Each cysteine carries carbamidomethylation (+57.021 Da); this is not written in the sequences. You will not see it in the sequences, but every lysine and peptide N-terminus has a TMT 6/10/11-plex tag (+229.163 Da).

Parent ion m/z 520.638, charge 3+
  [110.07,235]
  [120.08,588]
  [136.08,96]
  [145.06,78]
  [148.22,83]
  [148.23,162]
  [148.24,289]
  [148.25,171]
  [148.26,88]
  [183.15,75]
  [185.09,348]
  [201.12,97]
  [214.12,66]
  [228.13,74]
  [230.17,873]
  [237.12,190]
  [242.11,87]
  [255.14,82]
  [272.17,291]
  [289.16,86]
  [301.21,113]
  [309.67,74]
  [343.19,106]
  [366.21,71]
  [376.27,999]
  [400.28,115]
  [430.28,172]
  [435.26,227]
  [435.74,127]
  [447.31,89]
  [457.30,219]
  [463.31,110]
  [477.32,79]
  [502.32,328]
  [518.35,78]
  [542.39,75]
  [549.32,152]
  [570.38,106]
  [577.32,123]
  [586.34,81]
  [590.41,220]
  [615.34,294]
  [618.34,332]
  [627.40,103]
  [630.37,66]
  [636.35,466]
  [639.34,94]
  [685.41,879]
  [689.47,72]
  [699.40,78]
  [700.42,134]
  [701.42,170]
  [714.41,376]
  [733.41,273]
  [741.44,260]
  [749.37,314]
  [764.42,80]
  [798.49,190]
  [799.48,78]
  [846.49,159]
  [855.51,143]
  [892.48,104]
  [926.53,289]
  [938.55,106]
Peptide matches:
- ATFSPIVTLEPR - 0.99
PTMs: only the fixed ones | Elemental formula: C69[13C]4H119N16[15N]O20 | Monoisotopic mass: 1558.8922 Da | Explained intensity: 31% | Taxon: Felis catus
Matched peaks: [(272.17, "y2+"), (615.34, "y5+"), (714.41, "y6+"), (301.21, "b1+"), (549.32, "b3+"), (636.35, "b4+"), (733.41, "b5+"), (846.49, "b6+"), (255.14, "y2-NH3+"), (618.34, "b4-H2O+"), (120.08, "imm. F"), (230.17, "whole tag")]

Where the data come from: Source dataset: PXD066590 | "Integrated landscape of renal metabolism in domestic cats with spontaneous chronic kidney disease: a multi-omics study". Organism: Felis catus. Sample details: material: kidney medulla. Proteolytic enzyme: trypsin. Acquisition was done on Orbitrap Fusion Lumos.